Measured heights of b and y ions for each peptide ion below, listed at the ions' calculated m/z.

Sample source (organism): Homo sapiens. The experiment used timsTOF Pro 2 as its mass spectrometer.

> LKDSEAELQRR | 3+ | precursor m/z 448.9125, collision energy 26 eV
- 242.1863[40] [b2]
- 286.6850[36] [y4(2+)]
- 331.2201[33] [y2]
- 357.2133[33] [b3]
- 386.7249[142] [y6(2+)]
- 444.2453[32] [b4]
- 451.2462[27] [y7(2+)]
- 459.2787[21] [y3]
- 494.7621[76] [y8(2+)]
- 507.7588[15] [b9(2+)]
- 552.2756[999] [y9(2+)]
- 572.3627[31] [y4]
- 573.2878[18] [b5]
- 616.3231[637] [y10(2+)]
- 644.3250[9] [b6]
- 701.4053[26] [y5]
- 772.4424[26] [y6]
- 773.3676[21] [b7]
- 886.4517[24] [b8]
- 988.5170[20] [y8]
- 1103.5439[10] [y9]

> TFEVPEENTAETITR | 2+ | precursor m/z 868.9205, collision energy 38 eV
- 249.1234[692] [b2]
- 276.1666[307] [y2]
- 378.1660[889] [b3]
- 477.2344[999] [b4]
- 490.2984[318] [y4]
- 574.2872[395] [b5]
- 690.3781[944] [y6]
- 703.3297[692] [b6]
- 791.4258[724] [y7]
- 832.3723[110] [b7]
- 905.4687[472] [y8]
- 946.4153[560] [b8]
- 1047.4629[296] [b9]
- 1118.5000[659] [b10]
- 1163.5538[680] [y10]
- 1260.6067[538] [y11]
- 1359.6750[582] [y12]
- 1488.7177[110] [y13]

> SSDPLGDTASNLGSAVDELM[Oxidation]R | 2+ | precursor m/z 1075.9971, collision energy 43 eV
- 387.1510[999] [b4]
- 500.2351[522] [b5]
- 564.2810[367] [y4]
- 672.2835[440] [b7]
- 679.3079[358] [y5]
- 773.3312[348] [b8]
- 778.3763[293] [y6]
- 844.3683[596] [b9]
- 849.4135[376] [y7]
- 993.4670[284] [y9]
- 1106.5510[92] [y10]
- 1158.5273[541] [b12]
- 1215.5488[321] [b13]
- 1378.6631[412] [y13]

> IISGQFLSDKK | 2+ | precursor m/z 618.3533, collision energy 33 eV
- 227.1754[480] [b2]
- 275.2078[451] [y2]
- 314.2074[259] [b3]
- 390.2347[115] [y3]
- 477.2667[269] [y4]
- 499.2875[288] [b5]
- 590.3508[279] [y5]
- 646.3559[159] [b6]
- 737.4192[154] [y6]
- 865.4778[192] [y7]
- 922.4993[557] [y8]
- 1009.5313[999] [y9]
- 1122.6154[240] [y10]

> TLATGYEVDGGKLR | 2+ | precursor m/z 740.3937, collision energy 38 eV
- 286.1761[873] [b3]
- 387.2238[620] [b4]
- 530.3409[528] [y5]
- 607.3086[459] [b6]
- 645.3679[609] [y6]
- 736.3512[723] [b7]
- 744.4363[586] [y7]
- 835.4196[425] [b8]
- 873.4789[999] [y8]
- 1036.5422[310] [y9]
- 1093.5636[253] [y10]
- 1194.6113[712] [y11]
- 1265.6484[264] [y12]
- 1305.6685[310] [b13]

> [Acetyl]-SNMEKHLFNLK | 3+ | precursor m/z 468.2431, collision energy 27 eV
- 260.1969[430] [y2]
- 374.2398[386] [y3]
- 375.1333[736] [b3]
- 441.7105[754] [b7(2+)]
- 514.7980[377] [y8(2+)]
- 521.3082[780] [y4]
- 572.2662[841] [b9(2+)]
- 580.3182[999] [y9(2+)]
- 628.8082[526] [b10(2+)]
- 634.3923[482] [y5]
- 637.3397[438] [y10(2+)]
- 769.3298[342] [b6]
- 771.4512[579] [y6]
- 899.5461[473] [y7]
- 1028.5887[228] [y8]

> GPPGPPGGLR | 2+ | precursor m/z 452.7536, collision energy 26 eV
- 252.1343[46] [b3]
- 309.1557[65] [b4]
- 402.2459[47] [y4]
- 406.2085[45] [b5]
- 499.2987[74] [y5]
- 560.2827[42] [b7]
- 596.3515[143] [y6]
- 617.3042[77] [b8]
- 653.3729[326] [y7]
- 730.3882[21] [b9]
- 750.4257[999] [y8]

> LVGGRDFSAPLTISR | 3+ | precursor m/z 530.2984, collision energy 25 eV
- 213.1598[145] [b2]
- 262.1510[439] [y2]
- 270.1812[58] [b3]
- 343.7134[743] [y6(2+)]
- 375.2350[106] [y3]
- 379.2320[280] [y7(2+)]
- 416.7192[439] [b8(2+)]
- 452.2378[304] [b9(2+)]
- 476.2827[526] [y4]
- 500.7642[396] [b10(2+)]
- 557.3062[323] [b11(2+)]
- 589.3668[425] [y5]
- 686.4196[536] [y6]
- 688.8677[984] [y13(2+)]
- 738.4019[999] [y14(2+)]
- 745.3992[106] [b7]
- 757.4567[140] [y7]
- 832.4312[97] [b8]
- 844.4887[164] [y8]
- 903.4683[787] [b9]
- 991.5571[48] [y9]

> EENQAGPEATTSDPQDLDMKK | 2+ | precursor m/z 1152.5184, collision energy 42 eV
- 406.2483[381] [y3]
- 572.2311[631] [b5]
- 634.3593[631] [y5]
- 926.3850[999] [b9]
- 974.4976[526] [y8]
- 1027.4327[131] [b10]
- 1330.5393[513] [b13]

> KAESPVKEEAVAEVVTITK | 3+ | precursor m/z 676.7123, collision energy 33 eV
- 370.7187[411] [b7(2+)]
- 416.2140[181] [b4]
- 435.2400[283] [b8(2+)]
- 462.2922[305] [y4]
- 499.7613[460] [b9(2+)]
- 513.2667[124] [b5]
- 561.3607[186] [y5]
- 584.8140[999] [b11(2+)]
- 612.3351[300] [b6]
- 620.3326[420] [b12(2+)]
- 660.4291[398] [y6]
- 684.8539[110] [b13(2+)]
- 734.3881[181] [b14(2+)]
- 740.4301[252] [b7]
- 789.4716[208] [y7]
- 806.9614[318] [y15(2+)]
- 834.4462[146] [b16(2+)]
- 860.5088[93] [y8]
- 869.4727[217] [b8]
- 914.9988[265] [y17(2+)]
- 950.5173[345] [y18(2+)]
- 959.5771[248] [y9]
- 998.5153[44] [b9]
- 1030.6143[155] [y10]
- 1069.5524[106] [b10]
- 1159.6569[146] [y11]
- 1239.6580[44] [b12]
- 1288.6995[225] [y12]
- 1368.7006[225] [b13]

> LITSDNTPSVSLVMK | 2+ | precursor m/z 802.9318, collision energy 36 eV
- 227.1754[635] [b2]
- 278.1533[572] [y2]
- 328.2231[708] [b3]
- 377.2217[312] [y3]
- 490.3058[468] [y4]
- 530.2820[999] [b5]
- 577.3378[416] [y5]
- 644.3250[323] [b6]
- 676.4062[229] [y6]
- 745.3727[666] [b7]
- 763.4382[510] [y7]
- 860.4910[822] [y8]
- 961.5387[343] [y9]
- 1028.5259[302] [b10]
- 1075.5817[375] [y10]
- 1190.6085[624] [y11]
- 1277.6406[333] [y12]
- 1378.6882[104] [y13]

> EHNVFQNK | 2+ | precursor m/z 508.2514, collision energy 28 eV
- 261.1557[512] [y2]
- 267.1088[679] [b2]
- 381.1517[831] [b3]
- 389.2143[400] [y3]
- 480.2201[999] [b4]
- 536.2827[735] [y4]
- 627.2885[440] [b5]
- 635.3511[440] [y5]
- 749.3940[344] [y6]
- 755.3471[616] [b6]
- 869.3900[583] [b7]
- 886.4530[160] [y7]

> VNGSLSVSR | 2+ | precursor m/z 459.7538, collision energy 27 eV
- 214.1186[180] [b2]
- 361.2194[298] [y3]
- 448.2514[518] [y4]
- 561.3355[305] [y5]
- 648.3675[183] [y6]
- 657.3566[34] [b7]
- 705.3890[999] [y7]
- 819.4319[379] [y8]

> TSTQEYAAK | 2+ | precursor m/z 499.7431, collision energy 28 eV
- 289.1870[81] [y3]
- 418.1932[239] [b4]
- 452.2504[366] [y4]
- 547.2358[331] [b5]
- 581.2930[482] [y5]
- 709.3516[503] [y6]
- 710.2991[172] [b6]
- 781.3363[77] [b7]
- 810.3992[999] [y7]
- 852.3734[120] [b8]
- 897.4312[292] [y8]